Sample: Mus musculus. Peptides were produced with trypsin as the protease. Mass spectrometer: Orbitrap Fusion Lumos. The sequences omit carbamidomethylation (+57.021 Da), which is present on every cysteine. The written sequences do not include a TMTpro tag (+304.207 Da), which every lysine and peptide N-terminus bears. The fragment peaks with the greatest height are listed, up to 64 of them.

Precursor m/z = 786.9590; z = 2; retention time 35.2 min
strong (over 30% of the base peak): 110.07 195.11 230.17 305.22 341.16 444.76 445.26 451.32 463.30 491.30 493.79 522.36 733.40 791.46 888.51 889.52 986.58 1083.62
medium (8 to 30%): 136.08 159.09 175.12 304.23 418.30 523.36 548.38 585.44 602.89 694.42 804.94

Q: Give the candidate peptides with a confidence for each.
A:
1. WPPPPGDAK (firm)

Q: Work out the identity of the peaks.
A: [(159.09, "imm(W)"), (305.22, "whole tag"), (444.76, "y6++"), (445.26, "y6++ iso1"), (451.32, "y1"), (463.30, "a1"), (491.30, "b1"), (522.36, "y2"), (694.42, "y4"), (791.46, "y5"), (888.51, "y6")]

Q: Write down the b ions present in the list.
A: b1.

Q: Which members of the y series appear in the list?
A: y1, y2, y4, y5 and y6.